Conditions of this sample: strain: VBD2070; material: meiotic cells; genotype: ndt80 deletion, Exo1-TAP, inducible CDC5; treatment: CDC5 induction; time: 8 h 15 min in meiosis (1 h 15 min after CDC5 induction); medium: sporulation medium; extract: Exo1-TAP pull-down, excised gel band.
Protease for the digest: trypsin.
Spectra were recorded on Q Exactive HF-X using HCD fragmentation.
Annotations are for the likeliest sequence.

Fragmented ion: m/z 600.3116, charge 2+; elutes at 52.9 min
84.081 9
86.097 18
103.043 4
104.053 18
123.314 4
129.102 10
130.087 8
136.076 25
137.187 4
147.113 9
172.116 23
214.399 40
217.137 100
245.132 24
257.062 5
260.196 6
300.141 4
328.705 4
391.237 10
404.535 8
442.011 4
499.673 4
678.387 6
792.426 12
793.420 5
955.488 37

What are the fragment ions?
147.113 → y1
260.196 → y2
391.237 → y3
678.387 → y6
792.426 → y7
955.488 → y8
245.132 → b2
129.102 → y1-H2O
130.087 → y1-NH3
217.137 → a2
84.081 → Imm-K-NH3
86.097 → Imm-L/I
104.053 → Imm-M
136.076 → Imm-Y

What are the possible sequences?
MIYNSTVMLK - secure, 99%

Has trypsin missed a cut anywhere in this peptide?
No, none.